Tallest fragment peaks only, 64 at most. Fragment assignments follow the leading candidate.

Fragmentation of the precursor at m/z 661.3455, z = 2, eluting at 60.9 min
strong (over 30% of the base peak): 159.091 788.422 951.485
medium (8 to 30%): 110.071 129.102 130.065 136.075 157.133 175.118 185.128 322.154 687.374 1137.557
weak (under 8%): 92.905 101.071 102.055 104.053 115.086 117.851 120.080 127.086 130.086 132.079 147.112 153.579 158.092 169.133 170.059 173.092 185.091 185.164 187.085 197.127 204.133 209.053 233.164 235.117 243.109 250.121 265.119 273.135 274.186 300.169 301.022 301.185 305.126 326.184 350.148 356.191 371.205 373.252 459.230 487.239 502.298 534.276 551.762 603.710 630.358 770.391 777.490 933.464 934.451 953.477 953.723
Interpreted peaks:
175.118,y1
274.186,y2
373.252,y3
502.298,y4
630.358,y5
687.374,y6
788.422,y7
951.485,y8
1137.557,y9
185.128,b2
371.205,b3
534.276,b4
158.092,y1-NH3
933.464,y8-H2O
934.451,y8-NH3
157.133,a2
265.119,YT internal
300.169,LW internal
322.154,WY-CO internal
350.148,WY internal
101.071,Q immonium
102.055,E immonium
136.075,Y immonium
159.091,W immonium
Best candidate: ALWYTGQEVVR
Reliability: 99%
Formula: C61H92N16O17 | Calculated monoisotopic mass: 1320.6826 Da | Precursor mass error: -4.7 ppm | Share of listed intensity explained: 68% | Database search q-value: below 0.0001 | From protein: Ferredoxin (NITMOv2_0694, A0A0K2G870) | Position in protein: 41-51 | Taxon: Nitrospira moscoviensis | Neutral mass: 1320.676 Da | Stretches of unproven order: A1-L2

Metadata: The material is from Nitrospira moscoviensis. Recorded for this sample: run type: fraction series; strain: M-1; genome: NZ_CP011801.1; material: cells; medium: NOB mineral salts medium with nitrite; setting: membrane bioreactor, steady state; extract: soluble protein fraction, high pH reversed-phase fractionated; fraction: high pH fraction 6. The proteins were cleaved with trypsin. For these measurements the instrument was Q Exactive.